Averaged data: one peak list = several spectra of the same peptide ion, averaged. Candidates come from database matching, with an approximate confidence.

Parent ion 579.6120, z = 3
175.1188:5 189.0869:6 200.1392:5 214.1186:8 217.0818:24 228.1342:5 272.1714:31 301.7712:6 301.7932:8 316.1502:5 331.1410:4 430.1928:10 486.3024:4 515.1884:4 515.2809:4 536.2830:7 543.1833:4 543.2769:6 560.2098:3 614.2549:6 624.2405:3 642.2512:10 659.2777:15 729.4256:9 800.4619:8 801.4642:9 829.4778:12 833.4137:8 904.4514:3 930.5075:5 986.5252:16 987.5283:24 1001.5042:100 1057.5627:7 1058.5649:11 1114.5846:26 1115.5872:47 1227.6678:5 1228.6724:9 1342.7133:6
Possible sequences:
- S(+79.97)EVNLGAGEAGSVTIPR (90%)
- SEVNLGAGEAGS(+79.97)VTIPR (5%)
The fragments leave the site open.
Modifications: phosphorylation on S1 | Molecular formula: C69H118N21O29P | Taxon: Escherichia coli | Residues the ladder does not order: S1-N4, G8-E9, G11-V13, T14-I15
What each peak is, taking the likeliest candidate:
- y1, 175.1188
- y2, 272.1714
- y4, 486.3024
- y7, 729.4256
- y8, 800.4619
- y10, 986.5252
- y11, 1057.5627
- y12, 1114.5846
- y13, 1227.6678

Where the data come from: The sample derives from Escherichia coli. Peptide fragmentation: HCD.